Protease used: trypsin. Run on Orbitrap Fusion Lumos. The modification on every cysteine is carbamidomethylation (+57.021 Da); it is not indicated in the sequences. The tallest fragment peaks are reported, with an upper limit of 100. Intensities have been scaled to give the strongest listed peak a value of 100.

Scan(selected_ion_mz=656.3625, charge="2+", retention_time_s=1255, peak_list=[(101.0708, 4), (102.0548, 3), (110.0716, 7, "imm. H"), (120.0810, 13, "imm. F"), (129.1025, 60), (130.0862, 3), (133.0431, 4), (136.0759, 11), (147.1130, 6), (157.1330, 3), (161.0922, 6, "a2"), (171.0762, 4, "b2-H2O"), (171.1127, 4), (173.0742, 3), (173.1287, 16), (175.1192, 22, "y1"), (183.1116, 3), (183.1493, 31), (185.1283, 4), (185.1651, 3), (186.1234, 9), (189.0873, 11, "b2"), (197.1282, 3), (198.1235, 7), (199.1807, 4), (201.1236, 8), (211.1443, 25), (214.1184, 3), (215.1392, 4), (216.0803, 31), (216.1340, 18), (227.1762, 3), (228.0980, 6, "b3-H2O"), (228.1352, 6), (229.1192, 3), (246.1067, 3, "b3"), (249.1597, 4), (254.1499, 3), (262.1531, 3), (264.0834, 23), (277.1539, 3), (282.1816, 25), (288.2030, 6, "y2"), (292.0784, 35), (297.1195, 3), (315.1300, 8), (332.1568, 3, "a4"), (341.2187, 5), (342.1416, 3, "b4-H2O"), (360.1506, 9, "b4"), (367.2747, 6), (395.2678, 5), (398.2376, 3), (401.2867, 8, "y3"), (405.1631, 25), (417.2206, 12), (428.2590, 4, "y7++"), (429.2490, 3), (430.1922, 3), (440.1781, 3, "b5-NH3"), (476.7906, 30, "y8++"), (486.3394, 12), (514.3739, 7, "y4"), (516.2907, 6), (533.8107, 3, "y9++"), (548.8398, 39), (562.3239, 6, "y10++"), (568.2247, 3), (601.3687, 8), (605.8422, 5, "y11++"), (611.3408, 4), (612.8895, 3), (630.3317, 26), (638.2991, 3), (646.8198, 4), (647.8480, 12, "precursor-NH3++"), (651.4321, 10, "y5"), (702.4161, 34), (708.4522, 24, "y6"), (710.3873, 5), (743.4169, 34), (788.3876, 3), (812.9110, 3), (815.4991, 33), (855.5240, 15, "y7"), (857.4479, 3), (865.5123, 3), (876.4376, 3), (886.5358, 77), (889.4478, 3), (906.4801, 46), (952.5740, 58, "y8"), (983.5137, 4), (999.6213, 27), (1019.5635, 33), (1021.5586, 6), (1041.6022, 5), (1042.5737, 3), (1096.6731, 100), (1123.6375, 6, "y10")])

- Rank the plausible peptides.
  TSGNPFGHIILR
Confidence: firm

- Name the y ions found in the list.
  y1, y2, y3, y4, y5, y6, y7, y8, y9, y10 and y11.